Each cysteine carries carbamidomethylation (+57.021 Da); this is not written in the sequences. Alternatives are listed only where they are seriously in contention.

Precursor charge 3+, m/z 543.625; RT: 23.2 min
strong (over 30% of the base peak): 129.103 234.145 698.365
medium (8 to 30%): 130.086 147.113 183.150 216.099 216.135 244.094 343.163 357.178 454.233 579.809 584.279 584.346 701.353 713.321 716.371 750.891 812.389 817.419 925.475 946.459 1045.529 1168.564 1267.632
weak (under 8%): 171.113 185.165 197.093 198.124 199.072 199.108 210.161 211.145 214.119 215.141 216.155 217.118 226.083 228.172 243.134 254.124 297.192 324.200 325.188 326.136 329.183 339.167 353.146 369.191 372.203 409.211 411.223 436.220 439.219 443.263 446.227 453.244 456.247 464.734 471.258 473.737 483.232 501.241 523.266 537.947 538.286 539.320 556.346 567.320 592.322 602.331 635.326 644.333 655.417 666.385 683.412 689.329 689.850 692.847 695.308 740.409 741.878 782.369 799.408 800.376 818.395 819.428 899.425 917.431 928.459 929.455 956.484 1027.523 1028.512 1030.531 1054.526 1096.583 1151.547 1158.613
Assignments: 129.103 -> y(1)-H2O; 130.086 -> y(1)-NH3; 147.113 -> y(1); 210.161 -> b(2)-H2O; 211.145 -> b(2)-NH3; 214.119 -> internal-VN; 215.141 -> internal-EI-CO; 216.099 -> internal-TN; 216.135 -> y(2)-H2O; 217.118 -> y(2)-NH3; 226.083 -> internal-NE-H2O; 228.172 -> b(2); 234.145 -> y(2); 243.134 -> internal-EI; 244.094 -> internal-NE; 324.200 -> b(3)-H2O; 325.188 -> b(3)-NH3; 339.167 -> internal-NEI-H2O; 343.163 -> internal-VNE; 357.178 -> internal-NEI; 369.191 -> internal-RPD; 409.211 -> y(7)^2; 443.263 -> a(4); 446.227 -> y(4); 453.244 -> b(4)-H2O; 454.233 -> b(4)-NH3; 456.247 -> internal-VNEI; 464.734 -> y(8)-H2O^2; 471.258 -> b(4); 473.737 -> y(8)^2; 483.232 -> internal-NRPD; 501.241 -> internal-ETNR; 523.266 -> y(9)^2; 537.947 -> p-NH3^3; 538.286 -> p-NH3^3 M+1; 556.346 -> a(5); 567.320 -> b(5)-NH3; 579.809 -> y(10)^2; 584.346 -> b(5); 592.322 -> b(10)^2; 602.331 -> y(5); 635.326 -> y(11)-H2O^2; 644.333 -> y(11)^2; 655.417 -> a(6); 666.385 -> b(6)-NH3; 683.412 -> b(6); 689.850 -> b(12)-NH3^2; 692.847 -> y(12)-NH3^2; 698.365 -> b(12)^2; 701.353 -> y(12)^2; 716.371 -> y(6); 741.878 -> b(13)^2; 750.891 -> y(13)^2; 799.408 -> y(7)-H2O; 817.419 -> y(7); 928.459 -> y(8)-H2O; 929.455 -> y(8)-H2O M+1; 946.459 -> y(8); 1028.512 -> y(9)-NH3; 1045.529 -> y(9); 1158.613 -> y(10)
Top hit: KVNEIVETNRPDSK
P(correct): 99%
Other candidates: none close
Formula: C68H117N21O25
Monoisotopic mass: 1627.8529 Da
Protein match: 26S proteasome non-ATPase regulatory subunit 6 (PSMD6, Q15008)
Species: Homo sapiens
Observed mass: 1627.853 Da

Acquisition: Species sampled: Homo sapiens. Note that fragmentation was by HCD.